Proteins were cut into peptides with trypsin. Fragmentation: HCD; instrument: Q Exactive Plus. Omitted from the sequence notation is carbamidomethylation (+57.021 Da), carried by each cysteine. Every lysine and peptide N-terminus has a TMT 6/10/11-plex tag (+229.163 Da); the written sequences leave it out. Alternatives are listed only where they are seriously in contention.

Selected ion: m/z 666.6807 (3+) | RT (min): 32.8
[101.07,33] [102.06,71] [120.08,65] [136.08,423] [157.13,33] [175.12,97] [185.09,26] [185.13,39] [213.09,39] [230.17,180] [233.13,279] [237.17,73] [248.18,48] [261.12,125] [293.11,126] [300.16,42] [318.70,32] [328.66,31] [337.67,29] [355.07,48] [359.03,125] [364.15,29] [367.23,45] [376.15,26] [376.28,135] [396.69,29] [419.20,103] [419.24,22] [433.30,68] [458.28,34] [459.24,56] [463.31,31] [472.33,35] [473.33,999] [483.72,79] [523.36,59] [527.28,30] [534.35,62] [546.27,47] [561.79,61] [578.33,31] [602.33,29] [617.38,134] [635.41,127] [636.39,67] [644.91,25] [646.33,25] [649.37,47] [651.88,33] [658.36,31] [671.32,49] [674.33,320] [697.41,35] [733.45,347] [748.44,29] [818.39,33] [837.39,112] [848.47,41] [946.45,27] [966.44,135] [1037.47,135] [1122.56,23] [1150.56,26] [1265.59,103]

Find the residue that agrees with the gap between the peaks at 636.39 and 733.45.
The step is 97.06; proline (P) has residue mass 97.05 and matches it.

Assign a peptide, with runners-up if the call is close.
NDSQYEALDPYPK
Probability correct: 99%

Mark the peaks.
101.07 -> immonium Q, 102.06 -> immonium E, 136.08 -> immonium Y, 157.13 -> internal-AL-CO, 185.09 -> internal-DP-CO, 185.13 -> internal-AL, 213.09 -> internal-DP, 230.17 -> whole tag, 233.13 -> internal-PY-CO, 237.17 -> y(2)++, 261.12 -> internal-PY, 293.11 -> internal-YE, 300.16 -> internal-ALD, 318.70 -> y(3)++, 364.15 -> internal-YEA, 367.23 -> y(4)++, 376.15 -> internal-DPY, 376.28 -> y(1), 459.24 -> b(2), 473.33 -> y(2), 546.27 -> b(3), 636.39 -> y(3), 674.33 -> b(4), 733.45 -> y(4), 837.39 -> b(5), 848.47 -> y(5), 966.44 -> b(6), 1037.47 -> b(7), 1122.56 -> a(8), 1150.56 -> b(8), 1265.59 -> b(9)

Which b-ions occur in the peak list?
b2, b3, b4, b5, b6, b7, b8 and b9.